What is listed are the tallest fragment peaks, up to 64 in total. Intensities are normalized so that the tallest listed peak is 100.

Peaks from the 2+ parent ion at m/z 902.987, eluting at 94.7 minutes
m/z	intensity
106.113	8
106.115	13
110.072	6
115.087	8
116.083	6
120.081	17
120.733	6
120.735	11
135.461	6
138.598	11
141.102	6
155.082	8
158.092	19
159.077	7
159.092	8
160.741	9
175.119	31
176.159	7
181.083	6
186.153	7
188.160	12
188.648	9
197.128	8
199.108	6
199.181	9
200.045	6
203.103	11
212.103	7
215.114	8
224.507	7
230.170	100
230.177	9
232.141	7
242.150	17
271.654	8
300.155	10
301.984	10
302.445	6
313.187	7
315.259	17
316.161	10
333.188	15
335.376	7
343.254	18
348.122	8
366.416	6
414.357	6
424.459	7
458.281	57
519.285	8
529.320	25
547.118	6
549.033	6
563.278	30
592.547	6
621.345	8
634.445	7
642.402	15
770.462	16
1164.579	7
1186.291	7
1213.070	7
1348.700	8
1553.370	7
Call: [TMT6plex]-IDAIQLIMDTETGR
Reliability: secure, 99%
Modified residues: a TMT 6/10/11-plex tag on the N-terminus | Molecular formula: C74[13C]4H134N19[15N]O26S | Calculated mass: 1803.9603 Da | Backbone bonds with an ion: 9 of 13 | From protein: Caper, isoform A (Caper, Q9VM49) | Position in protein: 361-374 | Neutral mass: 1803.959 Da | Order not fixed by the main ion series: L6-D9, T10-E11
Interpreted peaks: 230.170 (tag ion), 458.281 (b2), 175.119 (y1), 563.278 (y5), 529.320 (b3), 158.092 (y1-NH3), 343.254 (b1), 315.259 (a1), 770.462 (b5), 333.188 (y3), 642.402 (b4), 316.161 (y3-NH3), 300.155 (int(DAI)), 215.114 (y2-NH3), 348.122 (int(MDT)), 232.141 (y2), 313.187 (int(AIQ))

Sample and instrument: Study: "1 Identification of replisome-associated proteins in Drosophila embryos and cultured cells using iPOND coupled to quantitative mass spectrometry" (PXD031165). The sample was obtained from Drosophila melanogaster. The sample: material: whole embryos; time: 3-5 h after egg laying (post-MZT); extract: iPOND streptavidin pull-down of EdU-labelled nascent chromatin; multiplexed conditions: EdU pulse and thymidine chase replicates. The peptides come from proteins digested with trypsin. The fragmentation method was HCD.